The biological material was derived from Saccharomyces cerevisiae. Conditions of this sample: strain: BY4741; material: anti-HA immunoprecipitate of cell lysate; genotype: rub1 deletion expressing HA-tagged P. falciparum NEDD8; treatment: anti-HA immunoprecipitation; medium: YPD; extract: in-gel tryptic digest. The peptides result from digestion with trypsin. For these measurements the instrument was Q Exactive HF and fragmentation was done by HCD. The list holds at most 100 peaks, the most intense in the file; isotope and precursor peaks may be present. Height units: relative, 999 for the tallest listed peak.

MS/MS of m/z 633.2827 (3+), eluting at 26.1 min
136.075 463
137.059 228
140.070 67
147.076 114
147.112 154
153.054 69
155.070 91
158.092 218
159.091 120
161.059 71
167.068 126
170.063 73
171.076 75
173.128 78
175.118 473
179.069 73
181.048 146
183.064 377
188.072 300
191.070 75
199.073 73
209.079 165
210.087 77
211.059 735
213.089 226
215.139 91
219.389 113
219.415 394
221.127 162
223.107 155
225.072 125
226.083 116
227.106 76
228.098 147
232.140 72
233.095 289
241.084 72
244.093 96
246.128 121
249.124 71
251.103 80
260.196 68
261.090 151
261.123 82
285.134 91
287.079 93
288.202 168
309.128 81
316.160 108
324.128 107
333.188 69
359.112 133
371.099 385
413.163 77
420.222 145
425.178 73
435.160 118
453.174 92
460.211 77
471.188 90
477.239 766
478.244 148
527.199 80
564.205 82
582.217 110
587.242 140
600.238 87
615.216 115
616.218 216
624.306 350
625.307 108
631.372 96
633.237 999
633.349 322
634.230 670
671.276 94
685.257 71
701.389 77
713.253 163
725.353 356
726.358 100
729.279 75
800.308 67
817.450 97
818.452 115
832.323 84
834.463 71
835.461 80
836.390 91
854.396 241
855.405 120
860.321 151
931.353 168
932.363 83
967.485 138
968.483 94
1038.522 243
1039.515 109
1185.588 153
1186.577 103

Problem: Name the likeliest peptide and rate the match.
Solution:
- MEEGEHFAIETFGSTGR | 99%

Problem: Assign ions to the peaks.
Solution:
175.118 → y1 +R
232.140 → y2 +G
333.188 → y3 +T
420.222 → y4 +S
477.239 → y5 +G
624.306 → y6 +F
725.353 → y7 +T
854.396 → y8 +E
967.485 → y9 +I
1038.522 → y10 +A
1185.588 → y11 +F
261.090 → b2 +ME
713.253 → b6
860.321 → b7 +F
931.353 → b8 +A
587.242 → b10++ +IE
158.092 → y1-NH3
316.160 → y3-NH3
460.211 → y5-NH3
836.390 → y8-H2O
233.095 → a2
685.257 → a6
832.323 → a7
324.128 → internal-GEH
453.174 → internal-EGEH
478.244 → y5 M+1
625.307 → y6 M+1
726.358 → y7 M+1
855.405 → y8 M+1
932.363 → b8 M+1
968.483 → y9 M+1

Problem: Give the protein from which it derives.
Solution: Methionine aminopeptidase 2 (MAP2, P38174), residues 298 to 314.

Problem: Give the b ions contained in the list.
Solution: b2, b6, b7, b8 and b10.